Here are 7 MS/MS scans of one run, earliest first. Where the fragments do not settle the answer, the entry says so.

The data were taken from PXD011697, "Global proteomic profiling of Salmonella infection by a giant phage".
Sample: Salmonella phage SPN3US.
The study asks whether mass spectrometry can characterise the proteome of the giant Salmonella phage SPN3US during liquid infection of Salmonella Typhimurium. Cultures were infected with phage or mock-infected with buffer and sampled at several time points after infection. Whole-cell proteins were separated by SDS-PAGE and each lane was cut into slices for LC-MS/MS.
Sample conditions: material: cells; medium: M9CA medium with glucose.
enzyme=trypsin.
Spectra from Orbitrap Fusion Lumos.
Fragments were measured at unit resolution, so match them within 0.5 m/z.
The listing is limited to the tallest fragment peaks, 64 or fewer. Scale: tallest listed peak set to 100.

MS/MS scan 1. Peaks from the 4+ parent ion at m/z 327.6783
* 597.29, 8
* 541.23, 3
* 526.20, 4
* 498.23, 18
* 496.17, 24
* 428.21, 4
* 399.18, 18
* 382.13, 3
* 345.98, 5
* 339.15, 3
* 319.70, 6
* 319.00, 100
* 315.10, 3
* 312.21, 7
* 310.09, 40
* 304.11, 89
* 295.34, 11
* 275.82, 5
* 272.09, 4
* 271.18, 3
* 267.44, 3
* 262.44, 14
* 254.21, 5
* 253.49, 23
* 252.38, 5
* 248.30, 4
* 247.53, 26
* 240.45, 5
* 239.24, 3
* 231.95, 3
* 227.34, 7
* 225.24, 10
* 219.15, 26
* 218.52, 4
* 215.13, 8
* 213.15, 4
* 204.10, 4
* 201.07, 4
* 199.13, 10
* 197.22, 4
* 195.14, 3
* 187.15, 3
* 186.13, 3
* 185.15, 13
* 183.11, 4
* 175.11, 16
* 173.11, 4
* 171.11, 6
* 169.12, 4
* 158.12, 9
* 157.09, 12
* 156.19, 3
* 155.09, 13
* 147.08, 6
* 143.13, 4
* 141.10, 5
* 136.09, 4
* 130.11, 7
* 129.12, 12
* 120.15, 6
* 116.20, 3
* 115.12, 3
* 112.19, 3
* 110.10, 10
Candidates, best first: unassigned
Measured neutral mass: 1306.684 Da

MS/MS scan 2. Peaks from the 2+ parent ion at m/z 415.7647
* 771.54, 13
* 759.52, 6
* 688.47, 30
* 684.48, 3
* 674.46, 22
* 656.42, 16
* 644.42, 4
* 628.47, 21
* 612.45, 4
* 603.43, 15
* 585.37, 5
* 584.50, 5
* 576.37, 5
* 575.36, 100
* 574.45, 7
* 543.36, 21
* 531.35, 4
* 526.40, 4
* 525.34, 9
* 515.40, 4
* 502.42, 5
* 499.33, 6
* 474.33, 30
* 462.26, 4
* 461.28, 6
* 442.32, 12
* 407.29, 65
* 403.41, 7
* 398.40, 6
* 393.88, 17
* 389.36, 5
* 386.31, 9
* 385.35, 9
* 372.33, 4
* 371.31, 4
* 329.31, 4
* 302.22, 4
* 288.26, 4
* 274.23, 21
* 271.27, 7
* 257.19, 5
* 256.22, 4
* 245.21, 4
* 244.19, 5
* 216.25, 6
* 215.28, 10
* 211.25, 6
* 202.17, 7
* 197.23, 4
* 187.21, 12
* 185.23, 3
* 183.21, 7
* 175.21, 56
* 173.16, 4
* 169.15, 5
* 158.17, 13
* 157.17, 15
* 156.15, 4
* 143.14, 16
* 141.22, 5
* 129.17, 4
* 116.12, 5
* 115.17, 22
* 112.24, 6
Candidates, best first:
#1 RATITLR, probability 95%
Formula: C35H67N13O10
Error: +1.8 ppm
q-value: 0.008
Measured neutral mass: 829.515 Da
Order taken from the database: none
Annotated peaks:
129.17: a1
157.17: y1-H2O
175.21: y1
211.25: b2-NH3
271.27: y2-NH3
288.26: y2
329.31: b3
371.31: y3-H2O
372.33: y3-NH3
389.36: y3
442.32: b4
502.42: y4
515.40: a5
525.34: b5-H2O
543.36: b5
603.43: y5
628.47: a6
656.42: b6
674.46: y6

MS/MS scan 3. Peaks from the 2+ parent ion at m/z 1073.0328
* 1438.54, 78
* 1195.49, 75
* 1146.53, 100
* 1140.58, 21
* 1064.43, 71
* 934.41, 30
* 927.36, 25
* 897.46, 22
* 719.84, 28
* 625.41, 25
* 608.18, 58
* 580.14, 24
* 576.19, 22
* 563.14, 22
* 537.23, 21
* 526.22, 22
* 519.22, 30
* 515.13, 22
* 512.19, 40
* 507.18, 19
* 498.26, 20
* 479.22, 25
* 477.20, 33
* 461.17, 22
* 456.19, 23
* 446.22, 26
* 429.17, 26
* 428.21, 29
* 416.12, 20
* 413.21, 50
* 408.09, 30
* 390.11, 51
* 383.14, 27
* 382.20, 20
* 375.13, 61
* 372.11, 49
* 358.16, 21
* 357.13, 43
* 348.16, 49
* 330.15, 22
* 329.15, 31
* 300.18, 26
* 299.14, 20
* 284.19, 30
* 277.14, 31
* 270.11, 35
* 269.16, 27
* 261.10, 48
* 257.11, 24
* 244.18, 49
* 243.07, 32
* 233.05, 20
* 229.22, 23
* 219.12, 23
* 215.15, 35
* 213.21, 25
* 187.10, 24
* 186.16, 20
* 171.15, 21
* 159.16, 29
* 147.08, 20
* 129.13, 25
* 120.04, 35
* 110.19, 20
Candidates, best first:
#1 EMEFAVPGGSPVTAFLHMPK, probability 99%
Formula: C98H149N23O27S2
Error: +3.5 ppm
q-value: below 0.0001
Measured neutral mass: 2144.051 Da
Order taken from the database: E1-M2, P7-S10, P11-F15
Annotated peaks:
120.04: immonium F
129.13: y1-H2O
147.08: y1
233.05: a2
243.07: b2-H2O
244.18: y2
261.10: b2
357.13: y3-H2O
372.11: b3-H2O
375.13: y3
390.11: b3
512.19: y4
519.22: b4-H2O
537.23: b4
580.14: a5
608.18: b5
625.41: y5
719.84: y14²⁺
927.36: y8-NH3
1064.43: parent-H2O²⁺
1140.58: y10
1438.54: y14

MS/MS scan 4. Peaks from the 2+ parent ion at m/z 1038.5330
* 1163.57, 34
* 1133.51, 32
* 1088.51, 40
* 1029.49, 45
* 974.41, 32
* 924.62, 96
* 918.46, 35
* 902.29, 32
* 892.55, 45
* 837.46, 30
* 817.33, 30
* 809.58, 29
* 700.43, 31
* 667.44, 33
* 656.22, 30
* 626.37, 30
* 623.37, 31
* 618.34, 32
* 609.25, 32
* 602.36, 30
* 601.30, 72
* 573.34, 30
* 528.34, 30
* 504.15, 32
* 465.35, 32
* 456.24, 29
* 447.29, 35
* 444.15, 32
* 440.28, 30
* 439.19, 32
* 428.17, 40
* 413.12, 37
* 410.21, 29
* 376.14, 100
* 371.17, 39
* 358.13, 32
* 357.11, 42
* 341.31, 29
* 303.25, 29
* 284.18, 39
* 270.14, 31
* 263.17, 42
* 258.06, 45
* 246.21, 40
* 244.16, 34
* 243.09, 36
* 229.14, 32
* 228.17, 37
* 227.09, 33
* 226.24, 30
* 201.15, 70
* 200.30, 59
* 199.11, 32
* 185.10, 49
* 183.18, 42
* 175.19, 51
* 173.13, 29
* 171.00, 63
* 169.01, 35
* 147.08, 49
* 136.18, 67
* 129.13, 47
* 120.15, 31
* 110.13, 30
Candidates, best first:
#1 M(ox)DLEGLAELGLTAQEITQK, probability 90%
Formula: C88H150N22O33S
Error: +2.8 ppm
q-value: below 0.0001
Measured neutral mass: 2075.051 Da
Order taken from the database: M1-D2, L3-L9, G10-L11, A13-Q14, E15-Q18
Annotated peaks:
120.15: a1
147.08: y1
263.17: b2
376.14: b3 or y3
618.34: y5
817.33: y7
918.46: y8
1029.49: parent-H2O²⁺
1088.51: y10

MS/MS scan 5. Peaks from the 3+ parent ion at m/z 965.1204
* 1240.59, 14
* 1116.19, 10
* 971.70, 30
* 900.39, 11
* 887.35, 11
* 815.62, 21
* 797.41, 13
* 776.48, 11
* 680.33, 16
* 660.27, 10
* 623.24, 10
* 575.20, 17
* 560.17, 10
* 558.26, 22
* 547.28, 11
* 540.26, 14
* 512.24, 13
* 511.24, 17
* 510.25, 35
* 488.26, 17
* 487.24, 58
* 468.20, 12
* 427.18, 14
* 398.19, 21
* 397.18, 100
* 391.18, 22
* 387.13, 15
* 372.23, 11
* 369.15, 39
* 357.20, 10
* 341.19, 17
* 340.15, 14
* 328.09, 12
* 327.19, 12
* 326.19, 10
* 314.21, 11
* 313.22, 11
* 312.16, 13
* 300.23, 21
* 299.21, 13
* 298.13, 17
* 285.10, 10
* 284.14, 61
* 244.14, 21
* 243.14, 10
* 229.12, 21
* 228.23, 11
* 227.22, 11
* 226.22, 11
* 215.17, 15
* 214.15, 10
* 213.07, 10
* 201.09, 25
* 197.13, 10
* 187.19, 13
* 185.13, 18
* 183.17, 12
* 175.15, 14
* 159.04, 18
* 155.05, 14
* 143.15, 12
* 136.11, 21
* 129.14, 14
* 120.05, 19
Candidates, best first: not identified
Measured neutral mass: 2892.339 Da

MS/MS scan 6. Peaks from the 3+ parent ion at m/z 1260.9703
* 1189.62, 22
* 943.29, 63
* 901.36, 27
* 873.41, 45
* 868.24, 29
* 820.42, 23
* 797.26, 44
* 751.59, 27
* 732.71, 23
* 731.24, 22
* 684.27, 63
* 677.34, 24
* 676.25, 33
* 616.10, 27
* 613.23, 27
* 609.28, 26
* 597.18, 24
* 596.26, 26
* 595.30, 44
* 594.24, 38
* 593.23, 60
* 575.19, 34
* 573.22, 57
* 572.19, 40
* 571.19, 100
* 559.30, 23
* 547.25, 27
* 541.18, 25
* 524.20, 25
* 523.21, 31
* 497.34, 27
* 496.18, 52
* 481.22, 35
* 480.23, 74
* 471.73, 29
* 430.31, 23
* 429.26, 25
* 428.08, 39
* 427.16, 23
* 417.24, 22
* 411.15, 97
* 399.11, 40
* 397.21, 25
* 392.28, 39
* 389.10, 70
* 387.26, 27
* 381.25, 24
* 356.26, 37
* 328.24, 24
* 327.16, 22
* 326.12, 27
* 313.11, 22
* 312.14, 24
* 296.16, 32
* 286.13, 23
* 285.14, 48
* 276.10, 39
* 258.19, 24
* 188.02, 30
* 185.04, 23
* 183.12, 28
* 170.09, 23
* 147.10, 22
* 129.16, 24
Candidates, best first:
#1 (pyro)-QALDC(cam)LLAGC(cam)QAITLPLDVAQQM(ox)LNTPAVESAIEK, probability 90%
Formula: C162H270N42O55S3
Error: +2.8 ppm
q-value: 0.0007
Measured neutral mass: 3779.889 Da
Order taken from the database: Q1-A2, G9-V19, A20-T26, P27-V29, S31-A32
Annotated peaks:
147.10: y1
183.12: b2
258.19: y2-H2O
276.10: y2
296.16: b3
389.10: y3
411.15: b4
547.25: y5
571.19: b5
572.19: b5 iso1
676.25: y6
684.27: b6
797.26: b7
868.24: b8
873.41: y16²⁺
943.29: y9

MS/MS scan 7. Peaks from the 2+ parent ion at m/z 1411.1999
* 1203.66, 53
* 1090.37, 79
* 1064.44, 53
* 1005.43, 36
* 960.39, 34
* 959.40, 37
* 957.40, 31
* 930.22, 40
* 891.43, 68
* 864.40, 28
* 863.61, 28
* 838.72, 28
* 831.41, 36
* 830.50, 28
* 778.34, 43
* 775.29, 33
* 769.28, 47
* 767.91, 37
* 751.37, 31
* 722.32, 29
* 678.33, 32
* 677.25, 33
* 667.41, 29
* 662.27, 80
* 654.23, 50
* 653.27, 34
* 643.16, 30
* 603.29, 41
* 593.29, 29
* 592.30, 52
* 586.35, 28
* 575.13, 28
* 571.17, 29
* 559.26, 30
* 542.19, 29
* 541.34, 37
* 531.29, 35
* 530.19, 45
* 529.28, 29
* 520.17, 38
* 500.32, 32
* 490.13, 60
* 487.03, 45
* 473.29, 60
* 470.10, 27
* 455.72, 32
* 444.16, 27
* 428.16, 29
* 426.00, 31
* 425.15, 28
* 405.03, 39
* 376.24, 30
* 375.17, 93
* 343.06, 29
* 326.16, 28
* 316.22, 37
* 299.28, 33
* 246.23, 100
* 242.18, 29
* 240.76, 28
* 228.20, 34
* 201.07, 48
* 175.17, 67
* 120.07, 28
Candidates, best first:
#1 GGAGTFGFTILQETTHLMENLLDEAR, probability 90%
Formula: C123H193N33O41S
Error: +3.5 ppm
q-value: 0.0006
Measured neutral mass: 2820.385 Da
Order taken from the database: G1-H16, N20-L21
Annotated peaks:
120.07: immonium F
175.17: y1
228.20: y2-H2O
246.23: y2
326.16: b5-H2O
375.17: y3
376.24: y3 iso1
490.13: y4
530.19: b7-H2O
586.35: y5-NH3
603.29: y5
667.41: a8
677.25: b8-H2O
778.34: b9-H2O
830.50: y7
891.43: b10-H2O
959.40: y8
1090.37: y9
1203.66: y10